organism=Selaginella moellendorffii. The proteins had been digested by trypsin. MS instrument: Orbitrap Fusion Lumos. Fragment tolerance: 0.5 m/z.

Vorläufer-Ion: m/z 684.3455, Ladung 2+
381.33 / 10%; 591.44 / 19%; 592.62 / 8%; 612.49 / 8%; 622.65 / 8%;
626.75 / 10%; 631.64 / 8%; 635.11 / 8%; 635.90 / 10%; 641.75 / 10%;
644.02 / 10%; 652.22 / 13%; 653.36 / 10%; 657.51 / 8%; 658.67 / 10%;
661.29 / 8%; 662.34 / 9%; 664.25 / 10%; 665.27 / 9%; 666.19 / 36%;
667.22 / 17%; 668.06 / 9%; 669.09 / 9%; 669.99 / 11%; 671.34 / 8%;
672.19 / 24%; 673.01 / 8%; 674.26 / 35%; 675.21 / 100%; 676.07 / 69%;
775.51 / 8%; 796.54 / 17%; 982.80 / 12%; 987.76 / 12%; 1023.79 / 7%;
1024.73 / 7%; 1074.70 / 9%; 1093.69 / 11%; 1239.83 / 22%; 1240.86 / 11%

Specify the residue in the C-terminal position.
It is lysine (K).

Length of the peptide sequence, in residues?
12 residues.

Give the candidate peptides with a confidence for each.
1. KEQGESSQISFK [99%]

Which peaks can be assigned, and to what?
y(3) at 381.33, y(5) at 622.65, a(6) at 631.64, precursor-H2O++ at 675.21, y(7) at 796.54, y(9) at 982.80, b(9) at 987.76, b(10) at 1074.70, y(10)-NH3 at 1093.69, y(11) at 1239.83, y(11) 13C at 1240.86

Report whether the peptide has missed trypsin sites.
1 altogether: after K1.